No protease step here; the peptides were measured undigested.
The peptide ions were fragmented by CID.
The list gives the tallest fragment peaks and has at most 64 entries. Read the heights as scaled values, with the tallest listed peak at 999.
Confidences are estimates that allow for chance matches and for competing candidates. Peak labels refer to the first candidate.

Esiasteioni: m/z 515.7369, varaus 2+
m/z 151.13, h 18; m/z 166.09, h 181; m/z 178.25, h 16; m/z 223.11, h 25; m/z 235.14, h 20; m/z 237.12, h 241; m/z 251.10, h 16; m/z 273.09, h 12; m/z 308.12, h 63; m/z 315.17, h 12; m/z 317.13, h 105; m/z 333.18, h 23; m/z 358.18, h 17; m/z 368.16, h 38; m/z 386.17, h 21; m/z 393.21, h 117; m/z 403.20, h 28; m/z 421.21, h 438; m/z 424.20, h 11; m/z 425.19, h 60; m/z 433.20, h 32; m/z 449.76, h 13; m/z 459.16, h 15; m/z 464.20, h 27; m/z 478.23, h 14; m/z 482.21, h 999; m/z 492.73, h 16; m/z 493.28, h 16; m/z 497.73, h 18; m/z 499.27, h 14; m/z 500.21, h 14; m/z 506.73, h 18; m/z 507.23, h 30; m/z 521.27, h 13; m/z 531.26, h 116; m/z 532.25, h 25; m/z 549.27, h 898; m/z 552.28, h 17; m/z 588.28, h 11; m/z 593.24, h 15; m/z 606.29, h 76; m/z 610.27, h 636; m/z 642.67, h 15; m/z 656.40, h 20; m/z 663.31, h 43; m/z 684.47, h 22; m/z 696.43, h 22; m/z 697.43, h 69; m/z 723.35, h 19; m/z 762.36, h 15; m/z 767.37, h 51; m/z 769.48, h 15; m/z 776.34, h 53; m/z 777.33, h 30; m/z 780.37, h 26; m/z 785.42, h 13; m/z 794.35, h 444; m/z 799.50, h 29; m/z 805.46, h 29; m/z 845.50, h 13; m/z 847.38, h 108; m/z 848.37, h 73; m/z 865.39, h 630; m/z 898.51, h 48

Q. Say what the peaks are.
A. 166.09 -> y1 | 223.11 -> a2 | 237.12 -> y2 | 251.10 -> b2 | 308.12 -> b3 | 317.13 -> int GGMA | 368.16 -> y3 | 393.21 -> a4 | 403.20 -> b4-H2O | 421.21 -> b4 | 425.19 -> y4 | 482.21 -> y5 | 506.73 -> parent-H2O²⁺ | 521.27 -> a5 | 531.26 -> b5-H2O | 549.27 -> b5 | 588.28 -> b6-H2O | 593.24 -> y6-NH3 | 606.29 -> b6 | 610.27 -> y6 | 663.31 -> b7 | 723.35 -> y7 | 776.34 -> b8-H2O | 777.33 -> b8-NH3 | 780.37 -> y8 | 794.35 -> b8 | 847.38 -> b9-H2O | 865.39 -> b9

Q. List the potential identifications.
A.
1. SYGLQGGMAF: 99%